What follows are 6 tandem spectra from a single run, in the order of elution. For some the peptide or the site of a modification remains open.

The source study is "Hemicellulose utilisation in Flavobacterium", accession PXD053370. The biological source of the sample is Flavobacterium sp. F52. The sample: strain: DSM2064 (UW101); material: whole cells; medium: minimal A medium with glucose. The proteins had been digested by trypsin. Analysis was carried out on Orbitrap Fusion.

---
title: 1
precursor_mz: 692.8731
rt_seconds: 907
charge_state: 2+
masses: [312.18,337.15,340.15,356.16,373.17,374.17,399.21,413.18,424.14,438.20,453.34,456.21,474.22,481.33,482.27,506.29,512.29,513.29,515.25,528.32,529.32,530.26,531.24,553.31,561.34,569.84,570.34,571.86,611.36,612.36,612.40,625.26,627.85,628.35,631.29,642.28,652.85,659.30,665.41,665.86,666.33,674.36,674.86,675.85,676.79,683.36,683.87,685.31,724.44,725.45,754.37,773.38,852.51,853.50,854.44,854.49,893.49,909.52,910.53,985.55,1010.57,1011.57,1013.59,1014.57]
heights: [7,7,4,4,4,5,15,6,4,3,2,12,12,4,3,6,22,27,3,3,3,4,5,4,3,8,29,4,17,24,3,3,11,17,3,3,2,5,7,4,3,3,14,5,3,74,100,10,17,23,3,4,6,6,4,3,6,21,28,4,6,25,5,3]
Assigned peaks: -
Likeliest peptide: no peptide assigned
A peptide near this m/z would explain some peaks: EDKTGQLVLSHR [z=2] - 312.18 y2; 373.17 b3; 399.21 y3; 474.22 b4; 531.24 b5; 611.36 y5; 659.30 b6; 724.44 y6; 852.51 y7; 909.52 y8

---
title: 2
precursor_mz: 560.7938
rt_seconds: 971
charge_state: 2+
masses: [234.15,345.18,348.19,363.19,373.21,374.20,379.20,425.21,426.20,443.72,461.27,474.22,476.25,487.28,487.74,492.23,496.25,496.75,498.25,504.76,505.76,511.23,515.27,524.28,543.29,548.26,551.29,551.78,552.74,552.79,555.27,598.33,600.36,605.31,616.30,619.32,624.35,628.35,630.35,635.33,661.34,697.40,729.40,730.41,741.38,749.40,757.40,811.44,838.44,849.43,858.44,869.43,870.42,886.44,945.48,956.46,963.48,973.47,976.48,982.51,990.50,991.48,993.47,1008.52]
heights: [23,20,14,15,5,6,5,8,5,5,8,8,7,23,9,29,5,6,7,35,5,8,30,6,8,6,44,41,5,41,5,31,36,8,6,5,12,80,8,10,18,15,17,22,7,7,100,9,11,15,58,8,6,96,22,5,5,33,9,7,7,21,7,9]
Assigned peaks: -
Likeliest peptide: no peptide assigned
A peptide near this m/z would explain some peaks: RNPFIEESK [z=2] - 234.15 y2; 363.19 y3; 515.27 b4; 605.31 y5; 628.35 b5; 757.40 b6; 849.43 y7; 886.44 b7; 963.48 y8; 973.47 b8

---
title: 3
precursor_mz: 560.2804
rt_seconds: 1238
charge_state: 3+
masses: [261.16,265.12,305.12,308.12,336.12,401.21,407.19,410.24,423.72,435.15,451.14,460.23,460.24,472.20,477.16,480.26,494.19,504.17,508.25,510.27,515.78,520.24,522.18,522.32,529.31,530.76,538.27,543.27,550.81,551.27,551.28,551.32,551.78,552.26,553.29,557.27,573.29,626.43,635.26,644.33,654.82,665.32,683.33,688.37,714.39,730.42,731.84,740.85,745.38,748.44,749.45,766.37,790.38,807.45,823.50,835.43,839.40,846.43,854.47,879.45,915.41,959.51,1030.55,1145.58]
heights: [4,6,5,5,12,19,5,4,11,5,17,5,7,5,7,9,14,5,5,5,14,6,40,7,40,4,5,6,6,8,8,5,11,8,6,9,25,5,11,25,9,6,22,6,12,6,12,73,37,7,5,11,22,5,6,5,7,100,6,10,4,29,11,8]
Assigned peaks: -
Likeliest peptide: no reliable match

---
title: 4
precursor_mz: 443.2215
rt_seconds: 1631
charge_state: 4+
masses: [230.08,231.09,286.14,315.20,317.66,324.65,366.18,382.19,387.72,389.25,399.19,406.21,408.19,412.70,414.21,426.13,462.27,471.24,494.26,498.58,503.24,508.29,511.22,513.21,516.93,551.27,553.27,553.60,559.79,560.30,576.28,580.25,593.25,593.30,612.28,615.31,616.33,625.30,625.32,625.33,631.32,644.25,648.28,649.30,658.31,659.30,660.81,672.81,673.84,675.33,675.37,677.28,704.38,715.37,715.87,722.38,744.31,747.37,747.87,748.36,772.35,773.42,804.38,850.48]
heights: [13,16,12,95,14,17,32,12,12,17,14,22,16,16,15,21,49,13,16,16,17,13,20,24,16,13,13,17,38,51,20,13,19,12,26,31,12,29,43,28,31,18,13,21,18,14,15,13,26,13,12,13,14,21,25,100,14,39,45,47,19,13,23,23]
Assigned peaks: 315.20 y3 +PAK; 462.27 y4 +F; 625.33 y5 +Y; 722.38 y6 +P; 850.48 y7 +K; 559.79 y9^2+ +HM; 616.33 y10^2+ +I; 673.84 y11^2+ +D; 747.37 y12^2+ +M[Oxidation]; 498.58 y12^3+; 551.27 y9-NH3^2+; 715.37 y12-CH4SO^2+; 382.19 internal IHM; 408.19 internal PYF; 426.13 internal YM[Oxidation]D; 513.21 internal M[Oxidation]DIH; 576.28 internal PYFPA; 560.30 y9^2+ M+1; 715.87 y12-CH4SO^2+ M+1; 747.87 y12^2+ M+1
Likeliest peptide: IYM[Oxidation]DIHMKPYFPAK (95%)

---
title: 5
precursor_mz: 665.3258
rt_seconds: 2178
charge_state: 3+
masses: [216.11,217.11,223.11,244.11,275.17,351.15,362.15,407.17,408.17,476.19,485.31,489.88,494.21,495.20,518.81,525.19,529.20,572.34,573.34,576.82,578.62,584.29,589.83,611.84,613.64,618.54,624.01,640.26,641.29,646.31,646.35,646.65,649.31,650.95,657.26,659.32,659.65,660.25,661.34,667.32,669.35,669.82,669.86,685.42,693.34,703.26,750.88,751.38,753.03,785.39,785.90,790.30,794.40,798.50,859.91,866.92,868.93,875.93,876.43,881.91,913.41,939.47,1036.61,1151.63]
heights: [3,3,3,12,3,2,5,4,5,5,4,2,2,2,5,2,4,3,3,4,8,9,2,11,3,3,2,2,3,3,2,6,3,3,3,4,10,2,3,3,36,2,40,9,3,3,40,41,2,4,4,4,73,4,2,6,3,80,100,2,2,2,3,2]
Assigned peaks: -
Likeliest peptide: no confident match

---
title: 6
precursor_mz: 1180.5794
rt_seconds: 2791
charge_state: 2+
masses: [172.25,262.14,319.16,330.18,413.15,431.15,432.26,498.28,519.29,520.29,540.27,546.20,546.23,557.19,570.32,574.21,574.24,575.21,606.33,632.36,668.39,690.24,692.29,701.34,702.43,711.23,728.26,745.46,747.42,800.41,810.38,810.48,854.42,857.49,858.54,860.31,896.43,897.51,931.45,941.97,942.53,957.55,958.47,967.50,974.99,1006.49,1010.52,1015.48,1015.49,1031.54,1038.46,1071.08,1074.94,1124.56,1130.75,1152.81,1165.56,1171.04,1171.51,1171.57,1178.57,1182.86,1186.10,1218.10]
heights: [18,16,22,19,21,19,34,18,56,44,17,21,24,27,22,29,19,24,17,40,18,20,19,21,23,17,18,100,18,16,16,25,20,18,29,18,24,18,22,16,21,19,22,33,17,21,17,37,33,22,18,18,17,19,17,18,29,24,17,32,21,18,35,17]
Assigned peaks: -
Likeliest peptide: no reliable match